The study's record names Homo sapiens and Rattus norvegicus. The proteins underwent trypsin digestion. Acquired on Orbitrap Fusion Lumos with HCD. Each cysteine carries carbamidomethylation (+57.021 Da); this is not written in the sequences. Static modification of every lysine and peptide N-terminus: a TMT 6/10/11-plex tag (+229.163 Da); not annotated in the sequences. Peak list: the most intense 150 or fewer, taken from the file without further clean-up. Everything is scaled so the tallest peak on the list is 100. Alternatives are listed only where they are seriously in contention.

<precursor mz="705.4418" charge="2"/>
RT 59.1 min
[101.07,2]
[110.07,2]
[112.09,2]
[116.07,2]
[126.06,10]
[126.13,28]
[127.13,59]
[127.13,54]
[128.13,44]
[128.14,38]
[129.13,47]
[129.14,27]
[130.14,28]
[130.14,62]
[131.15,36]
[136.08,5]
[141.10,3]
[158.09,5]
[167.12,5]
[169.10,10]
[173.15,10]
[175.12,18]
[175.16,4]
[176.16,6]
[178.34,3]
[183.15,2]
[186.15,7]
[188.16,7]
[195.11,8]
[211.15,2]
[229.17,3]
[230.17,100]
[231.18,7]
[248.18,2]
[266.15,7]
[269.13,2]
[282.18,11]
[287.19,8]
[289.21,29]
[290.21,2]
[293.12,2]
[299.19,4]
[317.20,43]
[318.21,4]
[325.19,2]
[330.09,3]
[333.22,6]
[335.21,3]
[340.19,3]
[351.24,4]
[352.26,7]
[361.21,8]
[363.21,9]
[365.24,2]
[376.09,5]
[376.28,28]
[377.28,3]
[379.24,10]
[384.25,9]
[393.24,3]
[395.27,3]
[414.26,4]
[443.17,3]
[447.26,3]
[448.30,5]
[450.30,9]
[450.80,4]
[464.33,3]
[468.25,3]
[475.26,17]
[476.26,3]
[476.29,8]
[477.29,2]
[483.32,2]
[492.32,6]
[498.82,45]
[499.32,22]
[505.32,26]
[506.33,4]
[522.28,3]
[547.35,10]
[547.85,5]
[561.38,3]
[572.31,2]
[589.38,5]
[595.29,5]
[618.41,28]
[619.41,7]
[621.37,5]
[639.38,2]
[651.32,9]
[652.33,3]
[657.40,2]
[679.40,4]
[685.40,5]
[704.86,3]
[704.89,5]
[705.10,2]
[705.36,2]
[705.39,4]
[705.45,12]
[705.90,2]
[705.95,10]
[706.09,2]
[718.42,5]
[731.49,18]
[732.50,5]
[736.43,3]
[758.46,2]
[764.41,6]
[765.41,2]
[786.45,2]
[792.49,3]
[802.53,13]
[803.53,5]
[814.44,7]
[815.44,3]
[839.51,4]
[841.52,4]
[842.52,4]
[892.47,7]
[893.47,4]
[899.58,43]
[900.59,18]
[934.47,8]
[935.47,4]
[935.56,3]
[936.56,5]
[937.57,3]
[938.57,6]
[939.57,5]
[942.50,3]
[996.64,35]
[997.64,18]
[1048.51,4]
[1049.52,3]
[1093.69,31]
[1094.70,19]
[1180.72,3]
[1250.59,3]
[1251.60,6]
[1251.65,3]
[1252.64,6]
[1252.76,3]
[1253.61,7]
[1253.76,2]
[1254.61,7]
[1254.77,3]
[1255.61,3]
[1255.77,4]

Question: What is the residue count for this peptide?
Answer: Peptide length = 9 residues.

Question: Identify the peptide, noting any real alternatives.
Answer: SPPPALLEK
Certainty: 99%
Could also be: none in contention

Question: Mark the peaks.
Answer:
126.13 → reporter
127.13 → reporter
127.13 → reporter
128.13 → reporter
128.14 → reporter
129.13 → reporter
129.14 → reporter
130.14 → reporter
130.14 → reporter
131.15 → reporter
141.10 → PA-CO internal
167.12 → PP-CO internal
169.10 → PA internal
195.11 → PP internal
230.17 → whole tag
231.18 → whole tag 13C
266.15 → PPA internal
282.18 → PAL internal
289.21 → a1
290.21 → a1 13C
317.20 → b1
318.21 → b1 13C
363.21 → PPPA internal
376.28 → y1
377.28 → y1 13C
379.24 → PPAL internal
395.27 → PALL internal
414.26 → b2
450.30 → y6^2
450.80 → y6^2 13C
476.29 → PPPAL internal
477.29 → PPPAL internal 13C
483.32 → a3
492.32 → PPALL internal
498.82 → y7^2
499.32 → y7^2 13C
505.32 → y2
506.33 → y2 13C
547.35 → y8^2
547.85 → y8^2 13C
589.38 → PPPALL internal
618.41 → y3
619.41 → y3 13C
621.37 → PPALLE internal
679.40 → b5
705.45 → prec^2
705.95 → prec^2 13C
731.49 → y4
732.50 → y4 13C
792.49 → b6
802.53 → y5
803.53 → y5 13C
899.58 → y6
900.59 → y6 13C
996.64 → y7
997.64 → y7 13C
1093.69 → y8
1094.70 → y8 13C

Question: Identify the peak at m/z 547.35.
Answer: What appears at m/z 547.35 is y8^2, namely the last 8 residues (PPPALLEK), charge 2+.